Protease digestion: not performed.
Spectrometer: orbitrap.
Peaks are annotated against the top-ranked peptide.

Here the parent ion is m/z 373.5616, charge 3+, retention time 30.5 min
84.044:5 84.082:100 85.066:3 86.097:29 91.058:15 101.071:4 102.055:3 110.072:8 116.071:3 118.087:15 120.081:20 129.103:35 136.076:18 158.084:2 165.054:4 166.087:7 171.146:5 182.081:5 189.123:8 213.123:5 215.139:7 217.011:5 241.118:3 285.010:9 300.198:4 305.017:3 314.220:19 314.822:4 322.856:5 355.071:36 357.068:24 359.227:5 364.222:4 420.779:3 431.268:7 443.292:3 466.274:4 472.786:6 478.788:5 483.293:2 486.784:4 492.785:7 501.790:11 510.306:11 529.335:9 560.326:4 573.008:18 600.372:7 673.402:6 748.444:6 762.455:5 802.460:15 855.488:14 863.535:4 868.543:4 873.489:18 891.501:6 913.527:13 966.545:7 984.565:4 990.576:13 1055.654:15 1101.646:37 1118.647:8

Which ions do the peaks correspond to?
  118.087 y1 +V
  189.123 y2 +A
  748.444 y6
  431.268 y7^2 +L
  990.576 y8 +E
  802.460 b6
  486.784 y8-18^2
  241.118 b2-17
  913.527 b7-17
  984.565 b8-17
  492.785 b8-17^2
  84.044 imm(E-18)
  84.082 imm(K-17)
  86.097 imm(L/I)
  101.071 imm(Q)
  102.055 imm(E)
  120.081 imm(F)

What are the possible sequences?
KELQRFKAV
Certainty: 99%

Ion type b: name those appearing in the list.
b6.

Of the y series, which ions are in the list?
y1, y2, y6, y7 and y8.

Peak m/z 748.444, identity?
The ion at m/z 748.444 is y6, corresponding to the last 6 residues (QRFKAV), charge 1+.